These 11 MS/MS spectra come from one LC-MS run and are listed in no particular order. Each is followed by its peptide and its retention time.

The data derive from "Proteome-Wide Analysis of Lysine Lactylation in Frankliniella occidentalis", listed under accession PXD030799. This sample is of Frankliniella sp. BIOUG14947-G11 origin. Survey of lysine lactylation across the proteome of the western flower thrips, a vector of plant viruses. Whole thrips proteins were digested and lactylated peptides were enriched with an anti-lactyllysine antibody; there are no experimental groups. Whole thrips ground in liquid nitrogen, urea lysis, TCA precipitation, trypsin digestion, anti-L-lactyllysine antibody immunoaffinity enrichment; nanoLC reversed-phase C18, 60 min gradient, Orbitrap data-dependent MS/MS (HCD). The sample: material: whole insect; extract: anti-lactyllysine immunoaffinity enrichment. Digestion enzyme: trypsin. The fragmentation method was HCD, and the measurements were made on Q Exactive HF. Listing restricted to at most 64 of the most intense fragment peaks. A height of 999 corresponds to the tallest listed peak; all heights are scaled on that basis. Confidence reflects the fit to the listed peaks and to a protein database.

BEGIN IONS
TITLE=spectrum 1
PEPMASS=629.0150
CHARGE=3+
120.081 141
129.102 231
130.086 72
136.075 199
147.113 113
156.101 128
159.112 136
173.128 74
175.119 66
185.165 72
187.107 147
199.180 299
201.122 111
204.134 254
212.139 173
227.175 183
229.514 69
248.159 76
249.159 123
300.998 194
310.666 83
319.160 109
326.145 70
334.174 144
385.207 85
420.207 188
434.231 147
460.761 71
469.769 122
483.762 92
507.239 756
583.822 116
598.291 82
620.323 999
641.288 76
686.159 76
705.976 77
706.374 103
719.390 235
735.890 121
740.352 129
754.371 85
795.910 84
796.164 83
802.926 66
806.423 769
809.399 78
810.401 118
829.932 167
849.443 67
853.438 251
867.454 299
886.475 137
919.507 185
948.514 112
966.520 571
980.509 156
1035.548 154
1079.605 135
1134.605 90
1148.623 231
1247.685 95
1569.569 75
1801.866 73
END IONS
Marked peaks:
y(1)-H2O: 129.102
y(1)-NH3: 130.086
y(1): 147.113
int LS-CO: 173.128
y(2)-NH3: 187.107
a(2): 199.180
int LS: 201.122
y(2): 204.134
b(2): 227.175
y(6)^2: 310.666
y(3): 319.160
int TSH: 326.145
y(4): 420.207
b(7)^2: 434.231
b(8)^2: 483.762
y(5): 507.239
b(10)^2: 583.822
y(6): 620.323
y(7): 719.390
y(13)^2: 735.890
y(8): 806.423
y(15)^2: 829.932
b(7)-H2O: 849.443
b(7): 867.454
y(16)^2: 886.475
y(9): 919.507
b(8)-H2O: 948.514
b(8): 966.520
b(9): 1079.605
b(10)-H2O: 1148.623
b(11)-H2O: 1247.685
Proposed peptide: ILTSHK(lac)DVLSVISTDGK
Confidence in the match: 0.90
Retention time: 49.3 min

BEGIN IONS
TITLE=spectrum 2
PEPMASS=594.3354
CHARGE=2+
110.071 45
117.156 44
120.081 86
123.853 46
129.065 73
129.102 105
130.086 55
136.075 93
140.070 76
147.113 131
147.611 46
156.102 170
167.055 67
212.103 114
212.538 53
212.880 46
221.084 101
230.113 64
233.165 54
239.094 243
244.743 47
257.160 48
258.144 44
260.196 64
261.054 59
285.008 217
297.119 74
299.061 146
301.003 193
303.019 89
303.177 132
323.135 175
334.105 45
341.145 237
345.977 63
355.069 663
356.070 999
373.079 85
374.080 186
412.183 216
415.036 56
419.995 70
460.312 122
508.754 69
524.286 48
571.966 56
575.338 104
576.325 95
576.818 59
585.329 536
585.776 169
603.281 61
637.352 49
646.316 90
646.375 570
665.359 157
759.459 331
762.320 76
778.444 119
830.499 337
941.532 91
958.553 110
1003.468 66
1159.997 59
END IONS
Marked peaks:
y(1)-H2O: 129.102
y(1)-NH3: 130.086
y(1): 147.113
b(2)-H2O: 212.103
b(2): 230.113
y(2): 260.196
b(3)-NH3: 341.145
b(4)-NH3: 412.183
y(3): 460.312
b(5)-H2O: 524.286
y(4): 575.338
precursor-H2O^2: 585.329
y(5): 646.375
y(6): 759.459
y(7): 830.499
y(8)-NH3: 941.532
y(8): 958.553
Proposed peptide: QTQAIADK(lac)IK
Confidence in the match: 0.90
Retention time: 31.2 min

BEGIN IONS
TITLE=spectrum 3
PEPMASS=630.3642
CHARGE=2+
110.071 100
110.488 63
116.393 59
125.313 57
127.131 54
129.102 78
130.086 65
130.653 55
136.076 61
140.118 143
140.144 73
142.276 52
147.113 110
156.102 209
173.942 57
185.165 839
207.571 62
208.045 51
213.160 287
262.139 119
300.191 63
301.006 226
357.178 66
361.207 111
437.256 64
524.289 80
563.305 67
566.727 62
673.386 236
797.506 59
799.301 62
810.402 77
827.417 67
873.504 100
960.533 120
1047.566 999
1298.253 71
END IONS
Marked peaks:
y(1)-H2O: 129.102
y(1)-NH3: 130.086
y(1): 147.113
a(2): 185.165
b(2): 213.160
y(2): 262.139
b(3): 300.191
y(3): 361.207
y(7)^2: 437.256
y(9)^2: 524.289
y(6): 673.386
y(7): 873.504
y(8): 960.533
y(9): 1047.566
Proposed peptide: VISSK(lac)AQIVDK
Confidence in the match: 0.90
Retention time: 33.3 min

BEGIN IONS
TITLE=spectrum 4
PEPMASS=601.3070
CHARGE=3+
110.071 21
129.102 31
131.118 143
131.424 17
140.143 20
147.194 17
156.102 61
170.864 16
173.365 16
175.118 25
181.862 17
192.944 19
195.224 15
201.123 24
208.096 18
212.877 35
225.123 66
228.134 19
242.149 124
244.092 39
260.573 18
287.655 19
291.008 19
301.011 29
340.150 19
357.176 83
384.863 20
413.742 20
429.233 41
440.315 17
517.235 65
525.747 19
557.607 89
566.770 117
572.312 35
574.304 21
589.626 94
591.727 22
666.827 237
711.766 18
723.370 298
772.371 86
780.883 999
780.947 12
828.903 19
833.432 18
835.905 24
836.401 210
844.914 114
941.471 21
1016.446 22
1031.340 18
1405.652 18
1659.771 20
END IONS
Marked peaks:
y(1): 175.118
b(2)-NH3: 225.123
b(2): 242.149
int QD: 244.092
y(4)^2: 287.655
b(3)-NH3: 340.150
b(3): 357.176
int DIK(lac): 429.233
y(8)^2: 517.235
y(9)^2: 566.770
y(4): 574.304
y(10)^2: 666.827
y(11)^2: 723.370
y(6)-H2O: 772.371
y(12)^2: 780.883
y(13)-H2O^2: 835.905
y(13)-NH3^2: 836.401
y(13)^2: 844.914
y(8)-NH3: 1016.446
Proposed peptide: LQDIK(lac)VENTDENRR
Confidence in the match: 0.90
Retention time: 25.7 min

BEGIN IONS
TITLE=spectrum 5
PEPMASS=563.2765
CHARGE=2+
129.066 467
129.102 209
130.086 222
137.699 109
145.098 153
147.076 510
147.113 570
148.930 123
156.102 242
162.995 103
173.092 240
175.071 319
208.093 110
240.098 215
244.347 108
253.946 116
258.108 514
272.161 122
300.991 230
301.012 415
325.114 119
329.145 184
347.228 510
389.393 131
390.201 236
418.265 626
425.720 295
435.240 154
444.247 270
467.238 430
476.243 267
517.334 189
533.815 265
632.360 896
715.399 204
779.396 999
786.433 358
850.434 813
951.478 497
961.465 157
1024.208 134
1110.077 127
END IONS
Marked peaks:
y(1)-H2O: 129.102
y(1)-NH3: 130.086
int TA-CO: 145.098
a(2): 147.076
y(1): 147.113
int TA: 173.092
b(2): 175.071
b(3)-H2O: 258.108
int AK(lac): 272.161
b(4)-H2O: 329.145
y(2): 347.228
y(6)^2: 390.201
y(3): 418.265
y(7)^2: 425.720
y(8)-CH4SO^2: 444.247
y(8)-H2O^2: 467.238
y(8)^2: 476.243
y(4): 517.334
y(5): 632.360
y(6)-CH4SO: 715.399
y(6): 779.396
y(7)-CH4SO: 786.433
y(7): 850.434
y(8): 951.478
Proposed peptide: SSTAM(ox)DVAK(lac)K
Confidence in the match: 0.90
Retention time: 14.9 min

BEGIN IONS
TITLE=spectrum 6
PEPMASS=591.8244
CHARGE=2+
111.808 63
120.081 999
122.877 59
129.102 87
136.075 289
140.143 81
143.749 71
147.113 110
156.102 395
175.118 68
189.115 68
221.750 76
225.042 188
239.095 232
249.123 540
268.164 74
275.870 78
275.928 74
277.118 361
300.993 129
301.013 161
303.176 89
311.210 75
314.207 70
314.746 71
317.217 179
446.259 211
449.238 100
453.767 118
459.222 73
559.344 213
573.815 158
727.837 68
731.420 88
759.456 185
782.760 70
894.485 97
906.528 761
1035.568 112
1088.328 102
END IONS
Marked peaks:
imm F: 120.081
y(1)-H2O: 129.102
y(1): 147.113
a(2): 249.123
b(2): 277.118
int K(lac)I: 314.207
y(3): 317.217
y(4): 446.259
y(7)^2: 453.767
y(5): 559.344
y(6): 759.456
y(7): 906.528
y(8): 1035.568
Proposed peptide: FEFK(lac)IEGLK
Confidence in the match: 0.90
Retention time: 58.6 min

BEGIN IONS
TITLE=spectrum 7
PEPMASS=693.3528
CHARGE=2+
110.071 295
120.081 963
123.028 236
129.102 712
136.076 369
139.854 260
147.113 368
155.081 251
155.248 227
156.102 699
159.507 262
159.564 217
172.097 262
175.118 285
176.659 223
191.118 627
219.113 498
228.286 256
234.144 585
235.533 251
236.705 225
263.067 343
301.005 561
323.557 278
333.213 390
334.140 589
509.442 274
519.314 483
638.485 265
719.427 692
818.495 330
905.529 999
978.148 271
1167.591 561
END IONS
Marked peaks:
imm F: 120.081
y(1)-H2O: 129.102
y(1): 147.113
a(2): 191.118
b(2): 219.113
y(2): 234.144
int DM(ox): 263.067
y(3): 333.213
b(3): 334.140
y(5): 519.314
y(6): 719.427
y(7): 818.495
y(8): 905.529
y(10): 1167.591
Proposed peptide: FADM(ox)SVK(lac)SVVSK
Confidence in the match: 0.90
Retention time: 38.6 min

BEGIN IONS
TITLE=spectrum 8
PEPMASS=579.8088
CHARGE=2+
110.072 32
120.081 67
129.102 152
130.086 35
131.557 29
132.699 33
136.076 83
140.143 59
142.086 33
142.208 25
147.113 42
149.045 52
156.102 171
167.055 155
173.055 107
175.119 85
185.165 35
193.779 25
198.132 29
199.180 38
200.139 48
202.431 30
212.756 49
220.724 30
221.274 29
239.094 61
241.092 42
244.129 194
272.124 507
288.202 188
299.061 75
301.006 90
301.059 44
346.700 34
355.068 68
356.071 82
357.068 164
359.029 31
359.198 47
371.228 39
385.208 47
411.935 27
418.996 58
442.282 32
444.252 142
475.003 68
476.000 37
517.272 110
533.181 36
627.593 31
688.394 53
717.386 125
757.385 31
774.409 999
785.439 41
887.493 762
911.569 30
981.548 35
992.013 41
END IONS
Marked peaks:
b(2): 173.055
y(1): 175.119
a(3): 244.129
b(3): 272.124
y(2): 288.202
y(5)^2: 359.198
int LGK(lac): 371.228
b(4): 385.208
y(7)^2: 444.252
y(4): 517.272
y(5): 717.386
y(6)-NH3: 757.385
y(6): 774.409
y(7): 887.493
Proposed peptide: DGVLGK(lac)NDLR
Confidence in the match: 0.90
Retention time: 41.6 min

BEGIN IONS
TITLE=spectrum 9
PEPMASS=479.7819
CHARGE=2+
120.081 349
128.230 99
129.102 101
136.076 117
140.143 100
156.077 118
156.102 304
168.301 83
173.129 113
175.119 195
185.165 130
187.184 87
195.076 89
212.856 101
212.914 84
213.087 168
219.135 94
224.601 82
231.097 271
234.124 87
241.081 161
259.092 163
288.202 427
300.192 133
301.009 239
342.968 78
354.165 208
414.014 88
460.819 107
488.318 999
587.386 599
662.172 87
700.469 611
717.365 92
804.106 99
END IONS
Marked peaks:
y(1): 175.119
a(2): 231.097
b(2)-H2O: 241.081
b(2): 259.092
y(2): 288.202
int VK(lac): 300.192
b(3)-H2O: 354.165
y(3): 488.318
y(4): 587.386
y(5): 700.469
Proposed peptide: EELVK(lac)IR
Confidence in the match: 0.90
Retention time: 35.2 min

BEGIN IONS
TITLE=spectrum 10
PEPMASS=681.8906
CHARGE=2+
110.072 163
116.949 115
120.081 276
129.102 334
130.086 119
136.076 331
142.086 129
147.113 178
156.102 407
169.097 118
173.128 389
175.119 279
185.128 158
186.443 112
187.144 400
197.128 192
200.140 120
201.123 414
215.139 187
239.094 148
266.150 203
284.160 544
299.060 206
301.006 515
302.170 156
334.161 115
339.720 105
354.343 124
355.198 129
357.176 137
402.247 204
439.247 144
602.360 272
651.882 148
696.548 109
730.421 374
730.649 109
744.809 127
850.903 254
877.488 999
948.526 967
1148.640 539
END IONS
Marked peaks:
imm F: 120.081
int SL-CO: 173.128
y(1): 175.119
int LA: 185.128
a(2): 187.144
b(2)-H2O: 197.128
int SL: 201.123
b(2): 215.139
b(3)-H2O: 284.160
b(3): 302.170
y(3): 402.247
y(6)^2: 439.247
y(4): 602.360
y(5): 730.421
y(6): 877.488
y(7): 948.526
y(9): 1148.640
Proposed peptide: LTSLAFQK(lac)INR
Confidence in the match: 0.90
Retention time: 47.3 min

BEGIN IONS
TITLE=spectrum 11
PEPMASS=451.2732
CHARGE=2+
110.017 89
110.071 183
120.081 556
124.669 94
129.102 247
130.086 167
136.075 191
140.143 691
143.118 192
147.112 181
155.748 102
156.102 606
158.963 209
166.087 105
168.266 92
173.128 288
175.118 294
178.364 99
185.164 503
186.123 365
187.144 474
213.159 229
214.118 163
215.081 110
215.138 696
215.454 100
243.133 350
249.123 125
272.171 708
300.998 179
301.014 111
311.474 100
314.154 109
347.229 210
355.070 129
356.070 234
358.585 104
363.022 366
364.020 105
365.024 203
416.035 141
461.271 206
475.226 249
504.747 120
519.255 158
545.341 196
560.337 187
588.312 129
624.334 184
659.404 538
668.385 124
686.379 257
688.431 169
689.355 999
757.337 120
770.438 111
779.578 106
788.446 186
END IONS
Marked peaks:
y(1)-H2O: 129.102
y(1)-NH3: 130.086
y(1): 147.112
a(2): 215.138
b(2): 243.133
y(2): 347.229
y(3): 461.271
y(4): 560.337
y(5): 659.404
y(6)-H2O: 770.438
y(6): 788.446
Proposed peptide: LEVVNK(lac)K
Confidence in the match: 0.90
Retention time: 24.8 min